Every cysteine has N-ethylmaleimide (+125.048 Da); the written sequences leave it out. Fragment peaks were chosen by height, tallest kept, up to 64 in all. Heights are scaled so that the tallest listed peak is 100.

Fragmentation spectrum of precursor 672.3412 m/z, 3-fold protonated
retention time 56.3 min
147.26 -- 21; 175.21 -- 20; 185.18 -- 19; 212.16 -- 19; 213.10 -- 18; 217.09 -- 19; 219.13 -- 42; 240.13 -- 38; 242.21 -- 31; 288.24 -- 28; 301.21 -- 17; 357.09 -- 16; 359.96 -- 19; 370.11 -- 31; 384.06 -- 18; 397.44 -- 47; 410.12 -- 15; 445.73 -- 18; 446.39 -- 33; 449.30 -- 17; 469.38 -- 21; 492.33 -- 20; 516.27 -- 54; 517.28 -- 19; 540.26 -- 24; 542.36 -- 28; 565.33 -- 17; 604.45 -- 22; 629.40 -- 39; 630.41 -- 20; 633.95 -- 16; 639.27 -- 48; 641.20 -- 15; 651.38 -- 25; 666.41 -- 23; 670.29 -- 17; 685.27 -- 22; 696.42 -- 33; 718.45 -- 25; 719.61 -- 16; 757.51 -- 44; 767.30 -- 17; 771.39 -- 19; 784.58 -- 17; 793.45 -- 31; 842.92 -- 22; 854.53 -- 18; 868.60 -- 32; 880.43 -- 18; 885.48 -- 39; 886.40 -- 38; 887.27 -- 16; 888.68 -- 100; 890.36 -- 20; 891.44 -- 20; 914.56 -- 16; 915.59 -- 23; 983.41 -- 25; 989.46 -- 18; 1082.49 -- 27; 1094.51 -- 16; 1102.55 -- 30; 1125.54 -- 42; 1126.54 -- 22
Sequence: MTHVAVQM(ox)SEQQLVELR (99%)
PTMs: oxidation on M8 | Formula: C84H143N25O28S2 | Error: +2.1 ppm | Bond coverage: 10 of 16 | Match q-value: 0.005 | From protein: Spermatogenesis-associated serine-rich protein 2 (SPATS2, Q86XZ4) | Taxon: Homo sapiens | Observed mass: 2014.002 Da | Order taken from the database: M1-H3, V4-A5, M8-E10, V14-E15
Annotated peaks:
  175.21 y1
  288.24 y2
  516.27 y4
  629.40 y5
  757.51 y6
  885.48 y7
  370.11 b3
  540.26 b5
  639.27 b6
  767.30 b7
  983.41 b9-H2O
  492.33 b9-H2O++
  666.41 parent-H2O+++
  517.28 y4 isotope
  630.41 y5 isotope

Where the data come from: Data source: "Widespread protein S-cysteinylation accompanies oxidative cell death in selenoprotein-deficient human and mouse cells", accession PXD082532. Organisms in this study: Homo sapiens and Mus musculus. Sample details: extract: in-gel tryptic digest. The digesting enzyme was trypsin. Fragmentation: HCD; instrument: Orbitrap Fusion Lumos. Fragment masses are of low resolution, good to about 0.5 m/z.